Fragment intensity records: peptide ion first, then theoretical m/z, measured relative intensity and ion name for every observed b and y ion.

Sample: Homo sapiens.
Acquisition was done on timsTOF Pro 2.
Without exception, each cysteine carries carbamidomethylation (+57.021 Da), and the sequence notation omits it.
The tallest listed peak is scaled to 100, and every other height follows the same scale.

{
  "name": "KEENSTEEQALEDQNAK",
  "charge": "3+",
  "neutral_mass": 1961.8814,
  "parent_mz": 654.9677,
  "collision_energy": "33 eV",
  "mzs": [332.19,387.19,409.21,460.25,474.20,538.23,573.75,575.28,689.31,704.32,817.41,818.35,888.44,947.40,1016.50,1075.45,1146.49],
  "intensities": [44,82,90,66,84,76,76,82,57,29,78,35,52,100,71,37,75],
  "ion": ["y3","b3","y7 2+","y4","b8 2+","b9 2+","b10 2+","y5","b6","y6","y7","b7","y8","b8","y9","b9","b10"]
}

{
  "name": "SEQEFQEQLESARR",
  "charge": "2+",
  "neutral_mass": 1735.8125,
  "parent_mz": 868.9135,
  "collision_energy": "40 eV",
  "mzs": [474.18,489.29,731.42,749.31,859.47],
  "intensities": [100,55,91,77,30],
  "ion": ["b4","y4","y6","b6","y7"]
}

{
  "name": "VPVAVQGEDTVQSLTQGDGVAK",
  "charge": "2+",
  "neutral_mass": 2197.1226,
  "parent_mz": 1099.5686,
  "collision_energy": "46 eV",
  "mzs": [367.23,374.24,466.30,546.29,594.36,651.38,674.35,775.39,895.45,975.51,996.50,1095.57,1103.57,1202.64,1223.63,1303.69,1310.66,1418.71,1652.85],
  "intensities": [55,95,57,38,76,43,83,54,100,99,28,31,48,40,53,40,45,38,25],
  "ion": ["b4","y4","b5","y6","b6","b7","y7","y8","b9","y10","b10","b11","y11","y12","b12","y13","b13","y14","b16"]
}

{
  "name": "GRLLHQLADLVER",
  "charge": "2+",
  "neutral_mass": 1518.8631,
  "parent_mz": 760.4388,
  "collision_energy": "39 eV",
  "mzs": [516.31,705.42,889.54,1004.56,1080.58,1216.72,1345.76],
  "intensities": [100,10,75,43,67,28,29],
  "ion": ["y4","b6","b8","b9","y9","b11","b12"]
}

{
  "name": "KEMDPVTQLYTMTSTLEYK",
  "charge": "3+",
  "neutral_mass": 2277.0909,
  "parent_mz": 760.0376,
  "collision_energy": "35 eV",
  "mzs": [350.67,401.19,421.22,486.74,504.21,521.77,603.30,618.79,653.35,653.82,700.33,740.38,769.87,801.38,841.43,929.44,972.47,1042.52,1066.50,1073.52,1205.59,1236.58,1306.63,1349.67],
  "intensities": [23,100,31,61,24,61,52,46,33,35,14,53,44,36,48,38,35,38,28,27,82,35,33,31],
  "ion": ["b6 2+","b7 2+","y7 2+","y8 2+","b4","b9 2+","b10 2+","y10 2+","y5","b11 2+","b6","y6","b13 2+","b7","y7","b8","y8","b9","b18 2+","y9","b10","y10","b11","y11"]
}

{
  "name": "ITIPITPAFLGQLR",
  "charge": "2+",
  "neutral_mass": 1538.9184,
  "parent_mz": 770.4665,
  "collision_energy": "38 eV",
  "mzs": [215.14,416.26,425.28,586.37,639.41,733.44,804.47,901.53,1002.57,1115.66,1124.67,1212.71,1325.79],
  "intensities": [31,30,42,100,60,27,16,64,54,44,29,62,62],
  "ion": ["b2","y3","b4","y5","b6","y6","y7","y8","y9","y10","b11","y11","y12"]
}

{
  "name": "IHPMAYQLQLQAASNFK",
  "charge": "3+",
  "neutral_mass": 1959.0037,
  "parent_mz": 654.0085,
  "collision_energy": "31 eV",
  "mzs": [251.15,357.18,383.20,421.20,439.74,477.75,479.24,495.26,541.78,550.28,560.31,566.29,598.32,637.33,662.35,697.87,713.34,765.39,841.40,855.44,878.47,954.49,1006.53,1082.55,1119.62,1195.63],
  "intensities": [51,53,35,95,49,29,37,42,25,59,42,29,59,80,80,51,46,100,47,36,46,31,30,37,33,10],
  "ion": ["b2","b6 2+","y7 2+","b7 2+","y8 2+","b8 2+","b4","y4","b9 2+","b5","y10 2+","y5","b10 2+","y6","b11 2+","b12 2+","b6","y7","b7","y15 2+","y8","b8","y9","b9","y10","b10"]
}

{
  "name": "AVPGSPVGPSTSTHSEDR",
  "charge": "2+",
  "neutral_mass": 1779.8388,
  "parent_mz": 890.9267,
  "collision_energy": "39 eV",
  "mzs": [290.15,665.36,744.33,1116.49,1173.51,1369.63,1606.73,1610.74],
  "intensities": [83,48,45,100,45,52,21,46],
  "ion": ["y2","b8","y6","y10","y11","y13","b17","y16"]
}

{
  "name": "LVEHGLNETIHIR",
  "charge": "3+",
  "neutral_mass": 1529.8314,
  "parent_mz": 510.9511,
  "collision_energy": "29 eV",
  "mzs": [441.74,446.73,536.28,595.33,639.39,649.37,659.85,768.44,882.48,993.50],
  "intensities": [82,79,38,50,12,100,85,14,32,35],
  "ion": ["y7 2+","b8 2+","b5","y10 2+","y5","b6","y11 2+","y6","y7","b9"]
}

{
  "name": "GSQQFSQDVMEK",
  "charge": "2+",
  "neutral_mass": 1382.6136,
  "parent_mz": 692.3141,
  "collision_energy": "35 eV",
  "mzs": [276.16,401.18,407.20,506.26,548.25,621.29,635.28,749.35,836.38,983.45,1108.47,1111.51],
  "intensities": [76,33,82,36,50,70,61,77,100,70,56,75],
  "ion": ["y2","b4","y3","y4","b5","y5","b6","y6","y7","y8","b10","y9"]
}

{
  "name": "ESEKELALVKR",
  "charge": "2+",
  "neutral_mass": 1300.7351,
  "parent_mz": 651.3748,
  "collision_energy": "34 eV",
  "mzs": [586.40,603.26,699.49,828.53,900.47,956.63,1085.67],
  "intensities": [100,41,52,57,53,56,90],
  "ion": ["y5","b5","y6","y7","b8","y8","y9"]
}

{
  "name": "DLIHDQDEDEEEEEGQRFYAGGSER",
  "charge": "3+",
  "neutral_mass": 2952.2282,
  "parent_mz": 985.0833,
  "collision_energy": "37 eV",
  "mzs": [229.12,342.20,479.26,594.29,743.34,837.37,936.90,1237.99,1306.52],
  "intensities": [49,100,82,63,56,15,77,62,87],
  "ion": ["b2","b3","b4","b5","y13 2+","b7","y16 2+","y21 2+","y22 2+"]
}

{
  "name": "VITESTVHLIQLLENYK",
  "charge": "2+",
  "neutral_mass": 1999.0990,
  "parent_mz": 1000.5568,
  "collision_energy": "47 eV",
  "mzs": [314.21,424.22,530.28,553.26,666.35,730.40,779.43,867.46,907.49,980.54,1020.57,1093.63,1133.66,1221.68,1270.72,1369.78,1447.85,1690.94],
  "intensities": [29,53,42,34,66,32,100,89,46,54,42,23,53,5,46,33,37,48],
  "ion": ["b3","y3","b5","y4","y5","b7","y6","b8","y7","b9","y8","b10","y9","b11","y10","y11","b13","b15"]
}

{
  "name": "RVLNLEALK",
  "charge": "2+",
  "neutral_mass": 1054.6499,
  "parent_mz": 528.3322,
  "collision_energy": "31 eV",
  "mzs": [260.20,331.23,483.30,596.39,687.40,725.43,796.47,909.55],
  "intensities": [67,62,72,89,98,100,74,57],
  "ion": ["y2","y3","b4","b5","y6","b6","b7","b8"]
}